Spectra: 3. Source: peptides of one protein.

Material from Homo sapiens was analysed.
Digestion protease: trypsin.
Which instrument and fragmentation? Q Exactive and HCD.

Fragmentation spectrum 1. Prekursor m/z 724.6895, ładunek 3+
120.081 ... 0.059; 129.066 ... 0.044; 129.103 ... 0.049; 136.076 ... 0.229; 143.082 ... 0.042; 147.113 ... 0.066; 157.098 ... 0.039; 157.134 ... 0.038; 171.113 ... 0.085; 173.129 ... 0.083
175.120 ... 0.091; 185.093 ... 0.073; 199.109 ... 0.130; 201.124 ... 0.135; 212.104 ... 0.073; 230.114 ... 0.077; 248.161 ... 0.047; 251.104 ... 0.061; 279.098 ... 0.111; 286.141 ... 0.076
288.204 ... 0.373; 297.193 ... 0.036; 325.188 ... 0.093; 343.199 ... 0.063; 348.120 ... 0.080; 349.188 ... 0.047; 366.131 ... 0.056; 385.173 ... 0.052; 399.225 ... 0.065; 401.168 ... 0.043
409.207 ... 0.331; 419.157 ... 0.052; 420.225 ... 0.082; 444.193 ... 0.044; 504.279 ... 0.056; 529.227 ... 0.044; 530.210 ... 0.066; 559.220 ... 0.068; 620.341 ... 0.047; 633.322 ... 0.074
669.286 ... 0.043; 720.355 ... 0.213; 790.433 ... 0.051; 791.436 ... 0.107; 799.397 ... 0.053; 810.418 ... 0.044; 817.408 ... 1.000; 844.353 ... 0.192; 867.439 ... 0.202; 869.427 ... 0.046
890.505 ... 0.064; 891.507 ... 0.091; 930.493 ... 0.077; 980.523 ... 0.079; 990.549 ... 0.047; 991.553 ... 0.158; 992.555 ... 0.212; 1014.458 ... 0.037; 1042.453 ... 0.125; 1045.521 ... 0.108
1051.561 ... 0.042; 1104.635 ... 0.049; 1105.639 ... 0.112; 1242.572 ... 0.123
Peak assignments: 175.120 y1 +R; 288.204 y2 +L; 504.279 y4 +TD; 633.322 y5 +E; 720.355 y6 +S; 817.408 y7 +P; 409.207 y7++; 930.493 y8 +L; 1045.521 y9 +D; 201.124 b2 +LS; 399.225 b4 +PT; 1014.458 b10; 1242.572 b12 +LD; 799.397 y7-H2O; 173.129 a2; 157.098 internal SP-CO; 171.113 internal GL; 185.093 internal SP; 199.109 internal PT; 286.141 internal SPT; 401.168 internal DGLD; 444.193 internal PSMQ; 530.210 internal PSETD; 559.220 internal PSMQD
Rank 1: LSPTPSMQDGLDLPSETDLR - 99%

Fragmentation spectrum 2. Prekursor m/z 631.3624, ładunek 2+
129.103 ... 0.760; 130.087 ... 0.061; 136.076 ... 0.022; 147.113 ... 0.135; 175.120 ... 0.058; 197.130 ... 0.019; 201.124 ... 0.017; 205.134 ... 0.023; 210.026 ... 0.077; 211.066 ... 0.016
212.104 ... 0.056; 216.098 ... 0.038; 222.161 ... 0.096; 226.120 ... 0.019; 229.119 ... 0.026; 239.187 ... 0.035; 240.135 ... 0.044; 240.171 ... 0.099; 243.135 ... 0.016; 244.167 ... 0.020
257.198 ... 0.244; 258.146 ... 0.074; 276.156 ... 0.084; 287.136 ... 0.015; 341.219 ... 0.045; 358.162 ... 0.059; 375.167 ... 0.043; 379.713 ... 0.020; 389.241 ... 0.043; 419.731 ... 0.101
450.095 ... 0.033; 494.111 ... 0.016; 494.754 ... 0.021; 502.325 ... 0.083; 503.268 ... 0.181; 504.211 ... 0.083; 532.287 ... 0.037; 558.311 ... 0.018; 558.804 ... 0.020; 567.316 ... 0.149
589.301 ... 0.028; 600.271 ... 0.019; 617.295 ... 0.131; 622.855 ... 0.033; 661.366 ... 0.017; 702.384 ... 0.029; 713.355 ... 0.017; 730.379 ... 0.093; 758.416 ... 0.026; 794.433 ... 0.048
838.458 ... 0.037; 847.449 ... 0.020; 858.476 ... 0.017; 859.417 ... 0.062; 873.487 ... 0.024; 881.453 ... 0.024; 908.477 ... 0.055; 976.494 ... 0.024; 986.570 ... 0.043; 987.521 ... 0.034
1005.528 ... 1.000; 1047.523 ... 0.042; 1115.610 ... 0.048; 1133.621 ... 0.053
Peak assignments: 147.113 y1 +K; 276.156 y2 +E; 389.241 y3 +L; 502.325 y4 +L; 794.433 y6 +YE; 908.477 y7 +N; 1005.528 y8 +P; 503.268 y8++; 1133.621 y9 +K; 567.316 y9++; 257.198 b2 +KK; 873.487 b7; 986.570 b8 +L; 1115.610 b9 +E; 558.311 b9++; 129.103 y1-H2O; 130.087 y1-NH3; 258.146 y2-H2O; 987.521 y8-H2O; 494.754 y8-NH3++; 558.804 y9-NH3++; 239.187 b2-H2O; 240.171 b2-NH3; 622.855 p-NH3++; 212.104 internal PN; 243.135 internal EL; 375.167 internal PNY; 504.211 internal PNYE; 617.295 internal PNYEL; 730.379 internal PNYELL; 136.076 immonium Y
Rank 1: KKPNYELLEK - 99%

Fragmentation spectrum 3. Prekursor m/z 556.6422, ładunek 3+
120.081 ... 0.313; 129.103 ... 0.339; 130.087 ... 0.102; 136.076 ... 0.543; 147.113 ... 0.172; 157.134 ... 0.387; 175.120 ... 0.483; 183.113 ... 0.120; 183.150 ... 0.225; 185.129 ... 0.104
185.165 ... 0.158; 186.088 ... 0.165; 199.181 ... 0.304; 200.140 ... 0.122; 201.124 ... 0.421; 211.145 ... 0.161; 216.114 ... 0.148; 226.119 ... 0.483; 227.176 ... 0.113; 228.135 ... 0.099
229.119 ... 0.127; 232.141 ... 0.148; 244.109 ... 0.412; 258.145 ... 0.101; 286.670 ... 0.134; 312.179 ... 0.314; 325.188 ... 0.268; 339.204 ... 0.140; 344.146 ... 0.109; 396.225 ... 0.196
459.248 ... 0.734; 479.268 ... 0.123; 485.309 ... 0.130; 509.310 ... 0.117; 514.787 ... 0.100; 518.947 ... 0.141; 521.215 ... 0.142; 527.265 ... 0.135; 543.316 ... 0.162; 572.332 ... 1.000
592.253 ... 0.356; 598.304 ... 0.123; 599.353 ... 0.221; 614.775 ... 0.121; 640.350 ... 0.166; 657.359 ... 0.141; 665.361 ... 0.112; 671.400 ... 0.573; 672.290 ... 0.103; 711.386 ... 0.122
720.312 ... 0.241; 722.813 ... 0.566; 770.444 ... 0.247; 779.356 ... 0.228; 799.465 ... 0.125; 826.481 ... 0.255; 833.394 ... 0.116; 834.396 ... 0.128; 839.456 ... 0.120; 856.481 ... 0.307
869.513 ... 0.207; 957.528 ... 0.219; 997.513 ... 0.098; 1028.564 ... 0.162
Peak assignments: 175.120 y1 +R; 312.179 y2 +H; 459.248 y3 +F; 572.332 y4 +L; 286.670 y4++; 671.400 y5 +V; 799.465 y6 +Q; 856.481 y7 +G; 957.528 y8 +T; 479.268 y8++; 1028.564 y9 +A; 514.787 y9++; 665.361 y12++ +VAM; 518.947 y14+++ +PQ; 211.145 b2 +LP; 339.204 b3 +Q; 509.310 b5 +VA; 640.350 b6 +M; 711.386 b7 +A; 997.513 b10 +TGQ; 839.456 y7-NH3; 183.150 a2; 325.188 internal PQV; 396.225 internal PQVA; 527.265 internal PQVAM; 598.304 internal PQVAMA; 120.081 immonium F
Rank 1: LPQVAMATGQVLFHR - 99%

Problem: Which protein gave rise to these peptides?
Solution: Cyclin-L1 (CCNL1, Q9UK58).

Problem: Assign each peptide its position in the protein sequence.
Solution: LSPTPSMQDGLDLPSETDLR (64-83), LPQVAMATGQVLFHR (99-113), KKPNYELLEK (292-301).

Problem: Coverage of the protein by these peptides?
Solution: Coverage 9% (45/526 residues).